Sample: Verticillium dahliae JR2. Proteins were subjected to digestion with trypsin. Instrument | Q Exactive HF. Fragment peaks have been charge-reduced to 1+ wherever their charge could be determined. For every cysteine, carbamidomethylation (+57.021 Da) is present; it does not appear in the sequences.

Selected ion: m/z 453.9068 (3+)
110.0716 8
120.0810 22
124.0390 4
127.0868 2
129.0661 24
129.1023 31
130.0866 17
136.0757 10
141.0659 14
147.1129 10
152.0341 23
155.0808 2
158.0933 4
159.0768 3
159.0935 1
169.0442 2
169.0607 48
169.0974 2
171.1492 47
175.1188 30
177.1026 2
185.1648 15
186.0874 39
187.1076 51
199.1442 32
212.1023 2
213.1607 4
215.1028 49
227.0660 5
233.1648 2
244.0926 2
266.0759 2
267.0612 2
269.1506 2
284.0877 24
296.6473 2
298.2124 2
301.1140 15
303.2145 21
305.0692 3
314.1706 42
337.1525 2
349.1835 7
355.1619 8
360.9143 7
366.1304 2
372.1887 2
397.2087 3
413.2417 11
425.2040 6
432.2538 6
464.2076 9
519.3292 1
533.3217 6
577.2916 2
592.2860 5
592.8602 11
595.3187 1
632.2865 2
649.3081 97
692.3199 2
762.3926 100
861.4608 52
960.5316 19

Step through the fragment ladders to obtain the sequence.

Neutral precursor mass: 1358.699 Da, from m/z 453.9068 at charge 3+.

y series, read from the C-terminus, beginning at water plus a proton (19.018):
y1 175.1188: +156.1010 = R
y2 303.2145: +128.0957 = K
y3 432.2538: +129.0393 = E
y4 592.2860: +160.0322 = C(+57.02)
y5 649.3081: +57.0221 = G
y6 762.3926: +113.0845 = L/I
y7 861.4608: +99.0682 = V
y8 960.5316: +99.0708 = V
Difference between MH+ and the last y ion: 399.17 = an unresolved gap

With a proton (1.007) as the starting point, the b ladder from the N-terminus reads:
b2 186.0874: +185.0801 = tentatively A + N, or G + Q, order unknown
b3 301.1140: +115.0266 = D

Between the cleavages of b 301.1140 and y 960.5316, by the precursor mass: 99.07 = V

So far the sequence reads [185.0801 Da]DVVVLGCEKR, with masses in place of the unread parts. L stands for leucine or isoleucine, which have the same mass.

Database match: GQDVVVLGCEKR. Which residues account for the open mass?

185.0801 Da is GQ, whose residues add up to 185.080.
Its calculated mass is 1358.698 Da, and the precursor gives 1358.699.

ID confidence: confident
Peak identities:
a2 158.0933
b2-NH3 169.0607
int. VV-CO 171.1492
y1 175.1188
int. VL-CO 185.1648
b2 186.0874
int. DV-CO 187.1076
int. VV 199.1442
int. VL 213.1607
int. DV 215.1028
int. QD 244.0926
b3-NH3 284.0877
y4 2+ 296.6473
int. VVV 298.2124
b3 301.1140
y2 303.2145
int. DVV 314.1706
int. DVVV 413.2417
y3 432.2538
y4 592.2860
y5-NH3 632.2865
y5 649.3081
y6 762.3926
y7 861.4608
y8 960.5316